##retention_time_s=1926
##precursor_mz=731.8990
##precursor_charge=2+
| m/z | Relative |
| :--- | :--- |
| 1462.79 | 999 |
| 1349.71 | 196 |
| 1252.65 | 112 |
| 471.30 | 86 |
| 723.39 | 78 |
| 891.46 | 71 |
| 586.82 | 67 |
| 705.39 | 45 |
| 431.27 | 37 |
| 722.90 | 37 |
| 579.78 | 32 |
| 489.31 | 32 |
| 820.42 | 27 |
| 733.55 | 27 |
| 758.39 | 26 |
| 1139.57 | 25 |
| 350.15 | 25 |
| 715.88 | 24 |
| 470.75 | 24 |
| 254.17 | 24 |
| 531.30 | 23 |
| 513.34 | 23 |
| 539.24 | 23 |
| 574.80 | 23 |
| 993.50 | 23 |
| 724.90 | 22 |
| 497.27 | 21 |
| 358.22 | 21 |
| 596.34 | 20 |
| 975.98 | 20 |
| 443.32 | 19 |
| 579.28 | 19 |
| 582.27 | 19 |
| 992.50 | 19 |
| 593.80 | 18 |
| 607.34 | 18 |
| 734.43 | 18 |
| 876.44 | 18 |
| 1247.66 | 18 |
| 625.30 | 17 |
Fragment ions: [(358.22, "internal-PLF"), (471.30, "b4"), (489.31, "y4"), (705.39, "y6"), (722.90, "parent-H2O++"), (723.39, "parent-NH3++"), (820.42, "y7"), (891.46, "y8"), (992.50, "y9"), (993.50, "y9 isotope"), (1139.57, "y10"), (1252.65, "y11"), (1349.71, "y12"), (1462.79, "parent")]
Matches:
1) LPLFTADTDSVKR (99%)
Calculated mass: 1461.7827 Da; Error: +0.5 ppm; Source protein: ABC transporter, periplasmic substrate-binding protein, hypothetical (BruAb1_2028, Q57AK5); Protein positions: 239-251; Protein's organism: Brucella abortus; Residues whose order the peaks leave open: T8-D9, S10-R13

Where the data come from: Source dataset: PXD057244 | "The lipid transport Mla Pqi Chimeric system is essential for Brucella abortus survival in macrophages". The sample was taken from Brucella abortus. The sample: material: cell lysate; extract: Strep-tag affinity pull-down of MpcA (MagStrep XT beads). The digesting enzyme was trypsin. MS instrument: timsTOF Pro.